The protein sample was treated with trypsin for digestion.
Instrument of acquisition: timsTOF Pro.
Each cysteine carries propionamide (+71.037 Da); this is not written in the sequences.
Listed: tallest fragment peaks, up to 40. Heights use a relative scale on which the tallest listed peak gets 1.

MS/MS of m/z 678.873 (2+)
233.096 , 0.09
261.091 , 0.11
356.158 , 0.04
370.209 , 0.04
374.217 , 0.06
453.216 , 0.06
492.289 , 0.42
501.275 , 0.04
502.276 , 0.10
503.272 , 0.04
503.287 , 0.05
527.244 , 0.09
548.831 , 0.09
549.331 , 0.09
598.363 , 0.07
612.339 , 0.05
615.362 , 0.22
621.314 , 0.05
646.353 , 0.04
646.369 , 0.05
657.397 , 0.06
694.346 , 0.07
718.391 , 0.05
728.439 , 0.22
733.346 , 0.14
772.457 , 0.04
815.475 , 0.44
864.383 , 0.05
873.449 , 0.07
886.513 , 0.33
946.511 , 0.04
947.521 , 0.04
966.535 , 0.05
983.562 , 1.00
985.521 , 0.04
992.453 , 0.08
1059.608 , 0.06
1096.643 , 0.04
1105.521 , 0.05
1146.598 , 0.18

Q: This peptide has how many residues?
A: Its length is 12 residues.

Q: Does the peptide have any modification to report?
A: The answer is no.

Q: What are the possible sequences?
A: EMLPASLIQAQR
Confidence: 99%
Other possibilities: n/a

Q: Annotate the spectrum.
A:
233.096 → a2
261.091 → b2
356.158 → b3-H2O
374.217 → y3
453.216 → b4-H2O
492.289 → y9++
502.276 → y4
548.831 → y10++
549.331 → y10++ isotope
615.362 → y5
728.439 → y6
815.475 → y7
886.513 → y8
966.535 → y9-NH3
983.562 → y9
1096.643 → y10

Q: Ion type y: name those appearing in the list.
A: y3, y4, y5, y6, y7, y8, y9 and y10.

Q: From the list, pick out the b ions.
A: b2.

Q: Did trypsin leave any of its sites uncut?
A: None were missed.